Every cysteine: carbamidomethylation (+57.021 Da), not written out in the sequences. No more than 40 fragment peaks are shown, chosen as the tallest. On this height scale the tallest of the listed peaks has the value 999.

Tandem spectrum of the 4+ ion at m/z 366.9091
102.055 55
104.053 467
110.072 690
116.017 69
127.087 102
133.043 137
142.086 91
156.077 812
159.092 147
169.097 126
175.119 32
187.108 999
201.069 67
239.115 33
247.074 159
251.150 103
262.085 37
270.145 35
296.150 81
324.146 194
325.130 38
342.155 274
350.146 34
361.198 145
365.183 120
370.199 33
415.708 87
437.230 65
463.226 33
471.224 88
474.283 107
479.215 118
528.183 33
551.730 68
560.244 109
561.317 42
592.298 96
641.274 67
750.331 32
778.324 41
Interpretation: MDVCETHLHWH
ID confidence: 99%
Modified residues: only the fixed ones
Calculated mass: 1463.6074 Da
Precursor mass error: -0.1 ppm
Explained intensity: 62%
Backbone bonds with an ion: 8 of 10
Neutral mass: 1463.607 Da
Explained peaks: 102.055 is E immonium; 104.053 is M immonium; 110.072 is H immonium; 133.043 is C(cam) immonium; 156.077 is y1; 159.092 is W immonium; 239.115 is int TH; 247.074 is b2; 251.150 is int HL; 324.146 is y2-H2O; 342.155 is y2; 365.183 is y5²⁺; 415.708 is y6²⁺; 437.230 is int LHW; 471.224 is y7-H2O²⁺; 479.215 is y3; 528.183 is int CETH; 560.244 is y8²⁺; 592.298 is y4

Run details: The analysed material came from Homo sapiens. Note that fragmentation was by HCD.